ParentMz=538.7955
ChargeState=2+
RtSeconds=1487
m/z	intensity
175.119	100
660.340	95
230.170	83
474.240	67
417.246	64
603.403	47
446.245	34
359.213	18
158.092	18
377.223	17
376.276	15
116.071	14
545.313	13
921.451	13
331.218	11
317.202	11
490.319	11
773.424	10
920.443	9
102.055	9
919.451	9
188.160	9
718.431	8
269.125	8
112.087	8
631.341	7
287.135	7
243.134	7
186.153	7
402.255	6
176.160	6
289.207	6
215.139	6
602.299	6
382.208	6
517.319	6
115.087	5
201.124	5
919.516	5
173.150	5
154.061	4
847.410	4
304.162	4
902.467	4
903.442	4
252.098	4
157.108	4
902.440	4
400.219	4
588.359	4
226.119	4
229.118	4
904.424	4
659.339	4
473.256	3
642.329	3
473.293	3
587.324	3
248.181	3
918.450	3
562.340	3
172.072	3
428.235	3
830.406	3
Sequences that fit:
  [TMT6plex]-SEVDLER, 0.99
Explained intensity: 59% | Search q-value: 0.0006 | Source protein: GMP reductase 1 (Gmpr, Q9DCZ1) | Protein's organism: Mus musculus | Precursor neutral mass: 1075.576 Da | Order taken from the database: none
Interpreted peaks: 175.119 is y1, 304.162 is y2, 417.246 is y3, 631.341 is y5, 317.202 is b1, 446.245 is b2, 545.313 is b3, 660.340 is b4, 773.424 is b5, 902.467 is b6, 157.108 is y1-H2O, 158.092 is y1-NH3, 287.135 is y2-NH3, 400.219 is y3-NH3, 428.235 is b2-H2O, 642.329 is b4-H2O, 289.207 is a1, 517.319 is a3, 201.124 is internal EV-CO, 215.139 is internal LE-CO, 229.118 is internal EV, 243.134 is internal LE, 102.055 is E immonium, 112.087 is R-NH3 immonium, 230.170 is intact tag

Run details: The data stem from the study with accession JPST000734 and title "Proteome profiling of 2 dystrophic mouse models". Organism(s): Mus musculus. Experimental condition: strain: C57BL/6 background; material: tibialis anterior muscle; health: mixed: healthy and Duchenne muscular dystrophy models; multiplexed genotypes: wild type, mdx, mdx52 (3 mice each); fraction: IEF fraction 24. Enzymatic digestion was performed using trypsin. The mass spectrometer used was Q Exactive, with HCD as the fragmentation method.